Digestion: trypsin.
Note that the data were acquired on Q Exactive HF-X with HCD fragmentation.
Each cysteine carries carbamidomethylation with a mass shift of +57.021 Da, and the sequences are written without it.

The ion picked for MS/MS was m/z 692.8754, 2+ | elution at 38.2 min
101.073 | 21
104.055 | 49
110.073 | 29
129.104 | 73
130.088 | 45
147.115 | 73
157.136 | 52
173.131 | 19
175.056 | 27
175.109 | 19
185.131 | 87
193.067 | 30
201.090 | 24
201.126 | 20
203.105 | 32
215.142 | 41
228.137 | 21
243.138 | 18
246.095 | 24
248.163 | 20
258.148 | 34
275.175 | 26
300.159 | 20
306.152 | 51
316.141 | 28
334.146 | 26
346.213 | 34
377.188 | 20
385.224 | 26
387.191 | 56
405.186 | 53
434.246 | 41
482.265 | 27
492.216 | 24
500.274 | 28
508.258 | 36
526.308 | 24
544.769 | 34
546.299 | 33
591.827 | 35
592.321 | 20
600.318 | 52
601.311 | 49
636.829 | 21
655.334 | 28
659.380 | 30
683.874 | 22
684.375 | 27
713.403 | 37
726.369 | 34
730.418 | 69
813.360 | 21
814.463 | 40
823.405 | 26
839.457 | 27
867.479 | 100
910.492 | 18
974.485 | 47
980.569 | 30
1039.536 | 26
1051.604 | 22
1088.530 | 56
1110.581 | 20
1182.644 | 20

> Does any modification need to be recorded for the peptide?
None.

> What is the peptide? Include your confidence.
TTMALHAIAEAQK, probability 99%

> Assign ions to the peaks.
101.073 = imm(Q), 104.055 = imm(M), 110.073 = imm(H), 129.104 = y1-H2O, 130.088 = y1-NH3, 147.115 = y1, 157.136 = AL-CO internal, 175.109 = a2, 185.131 = AL internal, 201.090 = AE internal, 203.105 = b2, 258.148 = y2-NH3, 275.175 = y2, 306.152 = a3, 316.141 = b3-H2O, 334.146 = b3, 346.213 = y3, 377.188 = a4, 405.186 = b4, 434.246 = y8++, 526.308 = y10++, 546.299 = y5, 591.827 = y11++, 655.334 = b6, 659.380 = y6, 683.874 = parent-H2O++, 684.375 = parent-H2O++ isotope, 726.369 = b7, 730.418 = y7, 839.457 = b8, 867.479 = y8, 910.492 = b9, 980.569 = y9, 1039.536 = b10, 1051.604 = y10, 1110.581 = b11, 1182.644 = y11

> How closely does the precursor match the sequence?
Error in ppm: +13.1 (calculated m/z 692.8663).

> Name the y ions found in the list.
y1, y2, y3, y5, y6, y7, y8, y9, y10 and y11.

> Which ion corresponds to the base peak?
The peak at m/z 867.479 is assigned to y8, which represents the last 8 residues (HAIAEAQK), charge 1+.